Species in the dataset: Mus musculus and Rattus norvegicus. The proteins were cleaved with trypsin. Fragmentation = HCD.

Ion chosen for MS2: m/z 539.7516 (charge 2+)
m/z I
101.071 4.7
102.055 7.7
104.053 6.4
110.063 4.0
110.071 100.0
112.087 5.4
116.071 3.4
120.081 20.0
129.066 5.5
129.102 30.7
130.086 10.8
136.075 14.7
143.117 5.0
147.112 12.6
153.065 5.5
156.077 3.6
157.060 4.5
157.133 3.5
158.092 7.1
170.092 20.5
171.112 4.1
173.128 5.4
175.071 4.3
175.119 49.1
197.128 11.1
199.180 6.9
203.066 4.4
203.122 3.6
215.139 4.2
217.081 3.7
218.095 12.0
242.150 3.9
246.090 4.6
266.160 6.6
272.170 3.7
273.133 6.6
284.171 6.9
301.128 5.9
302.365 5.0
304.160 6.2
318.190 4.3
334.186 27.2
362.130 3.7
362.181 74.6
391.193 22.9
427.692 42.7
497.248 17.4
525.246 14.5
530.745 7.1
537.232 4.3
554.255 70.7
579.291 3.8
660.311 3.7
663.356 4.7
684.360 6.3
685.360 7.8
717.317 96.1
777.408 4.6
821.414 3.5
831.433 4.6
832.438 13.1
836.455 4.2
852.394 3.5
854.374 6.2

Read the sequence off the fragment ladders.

Given a precursor m/z of 539.7516 and a charge of 2+, the neutral mass equals 1077.489 Da.

y ladder (C-terminus first), start = water + proton (19.018):
y1 175.119: +156.101 = R
y2 304.160: +129.041 = E
y3 391.193: +87.033 = S
y4 554.255: +163.062 = Y
y5 717.317: +163.062 = Y
y6 854.374: +137.057 = H
Between the last y ion and the whole peptide (MH+): 224.12 = a gap that this step does not resolve

For the b series, read from the N-terminus and start from a proton (1.007):
b? 362.181: +361.174 = a gap that this step does not resolve
b? 525.246: +163.065 = Y

Result: [224.12]HYYSER, incomplete where a mass is shown.

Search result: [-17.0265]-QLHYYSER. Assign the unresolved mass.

224.12 Da is [-17.0265]-QL, whose residues add up to 224.116.
The peptide's calculated mass is 1077.488 Da.

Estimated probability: 99%
Assigned peaks: 101.071: imm(Q), 102.055: imm(E), 110.071: imm(H), 112.087: imm(R-NH3), 136.075: imm(Y), 158.092: y1-NH3, 175.119: y1, 197.128: a2, 217.081: int(SE), 273.133: int(HY-CO), 301.128: int(HY), 304.160: y2, 334.186: a3, 362.181: b3, 391.193: y3, 427.692: y6^2, 497.248: a4, 525.246: b4, 530.745: parent-H2O^2, 537.232: y4-NH3, 554.255: y4, 717.317: y5, 854.374: y6